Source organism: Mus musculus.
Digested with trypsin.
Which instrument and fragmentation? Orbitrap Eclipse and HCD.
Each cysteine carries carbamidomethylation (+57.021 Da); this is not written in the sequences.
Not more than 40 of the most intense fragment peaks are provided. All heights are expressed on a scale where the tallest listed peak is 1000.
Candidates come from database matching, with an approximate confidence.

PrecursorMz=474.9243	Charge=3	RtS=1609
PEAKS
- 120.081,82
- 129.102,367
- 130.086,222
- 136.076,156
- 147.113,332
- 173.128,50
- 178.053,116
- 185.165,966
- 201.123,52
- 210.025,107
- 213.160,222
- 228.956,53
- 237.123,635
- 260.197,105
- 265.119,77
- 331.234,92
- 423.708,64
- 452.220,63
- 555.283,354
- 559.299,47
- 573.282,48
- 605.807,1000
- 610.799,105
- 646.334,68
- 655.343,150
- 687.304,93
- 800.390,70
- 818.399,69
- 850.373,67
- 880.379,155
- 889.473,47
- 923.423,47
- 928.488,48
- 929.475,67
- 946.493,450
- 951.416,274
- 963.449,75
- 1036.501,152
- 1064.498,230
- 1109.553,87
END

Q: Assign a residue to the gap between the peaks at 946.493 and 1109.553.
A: The spacing comes out at 163.060. That corresponds to tyrosine (Y), residue mass 163.063.

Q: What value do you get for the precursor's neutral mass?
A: 1421.751 Da, calculated as (m/z − 1.00728) × 3.

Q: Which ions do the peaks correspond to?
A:
y11(2+) 605.807
a2 185.165
internal TY-CO 237.123
y9 946.493
y1-H2O 129.102
y10(2+) 555.283
y1 147.113
y1-NH3 130.086
b2 213.160
immonium Y 136.076
y12(2+) 655.343
y2 260.197
y3 331.234
y10 1109.553
internal TY 265.119
y12-H2O(2+) 646.334
y9-NH3 929.475
internal VT 201.123
internal VT-CO 173.128
y9-H2O 928.488
b11-H2O(2+) 573.282
y8 889.473

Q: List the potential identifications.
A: LVTYGSDRAEALK (prob. 0.99)

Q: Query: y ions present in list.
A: y1, y2, y3, y8, y9, y10, y11 and y12.

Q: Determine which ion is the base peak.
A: The ion observed at m/z 605.807 is y11(2+). It represents the last 11 residues (TYGSDRAEALK), charge 2+.

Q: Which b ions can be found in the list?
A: b2.

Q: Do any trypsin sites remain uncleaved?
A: The count is 1, after R8.